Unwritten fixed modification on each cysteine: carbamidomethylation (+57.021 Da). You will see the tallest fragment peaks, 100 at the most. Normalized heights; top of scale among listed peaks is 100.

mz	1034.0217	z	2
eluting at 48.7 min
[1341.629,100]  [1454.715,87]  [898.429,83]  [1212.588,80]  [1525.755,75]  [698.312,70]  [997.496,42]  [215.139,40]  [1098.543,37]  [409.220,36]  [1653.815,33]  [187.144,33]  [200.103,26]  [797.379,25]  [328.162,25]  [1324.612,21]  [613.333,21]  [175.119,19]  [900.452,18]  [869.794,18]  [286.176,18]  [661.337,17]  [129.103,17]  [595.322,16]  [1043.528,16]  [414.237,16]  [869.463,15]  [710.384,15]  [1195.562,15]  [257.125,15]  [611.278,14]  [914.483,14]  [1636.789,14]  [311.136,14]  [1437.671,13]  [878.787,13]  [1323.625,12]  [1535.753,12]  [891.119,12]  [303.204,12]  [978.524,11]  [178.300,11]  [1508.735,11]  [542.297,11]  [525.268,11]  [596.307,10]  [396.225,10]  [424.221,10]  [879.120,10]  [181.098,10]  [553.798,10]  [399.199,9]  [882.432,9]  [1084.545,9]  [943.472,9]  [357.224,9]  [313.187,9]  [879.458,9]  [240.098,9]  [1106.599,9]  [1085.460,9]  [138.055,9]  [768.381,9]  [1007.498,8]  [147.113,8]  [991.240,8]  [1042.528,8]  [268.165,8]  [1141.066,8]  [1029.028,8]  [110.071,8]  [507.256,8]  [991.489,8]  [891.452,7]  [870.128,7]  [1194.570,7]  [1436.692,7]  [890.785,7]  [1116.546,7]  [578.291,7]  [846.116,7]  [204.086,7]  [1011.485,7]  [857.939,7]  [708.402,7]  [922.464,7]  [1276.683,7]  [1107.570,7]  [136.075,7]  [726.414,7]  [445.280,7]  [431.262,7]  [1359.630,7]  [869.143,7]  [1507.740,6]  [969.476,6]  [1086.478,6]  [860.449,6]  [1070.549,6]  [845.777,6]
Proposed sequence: TLAQQALENTVTVSSDAYR (prob. 99%)
Chemical formula: C87H143N25O33
Monoisotopic mass: 2066.0280 Da
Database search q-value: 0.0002
Observed mass: 2066.029 Da
Stretches of unproven order: T1-L2, S15-D16, A17-Y18
Interpreted peaks: y1 (175.119), y3 (409.220), y5 (611.278), y6 (698.312), y7 (797.379), y8 (898.429), y9 (997.496), y10 (1098.543), y11 (1212.588), y12 (1341.629), y13 (1454.715), y14 (1525.755), y15 (1653.815), b2 (215.139), b3 (286.176), b4 (414.237), b5 (542.297), b6 (613.333), b7 (726.414), b10 (1070.549), y11-H2O (1194.570), y11-NH3 (1195.562), y12-H2O (1323.625), y12-NH3 (1324.612), y13-H2O (1436.692), y14-H2O (1507.740), y14-NH3 (1508.735), y15-NH3 (1636.789), y16-H2O++ (882.432), b3-H2O (268.165), b4-H2O (396.225), b5-NH3 (525.268), b6-H2O (595.322), b6-NH3 (596.307), b7-H2O (708.402), a2 (187.144), int. AQ (200.103), int. QQ (257.125), int. LAQ (313.187), int. AQQ (328.162), int. AQQA (399.199), Y immonium (136.075)

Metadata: Protease used: trypsin. Acquisition details: instrument Orbitrap Fusion Lumos, fragmentation HCD.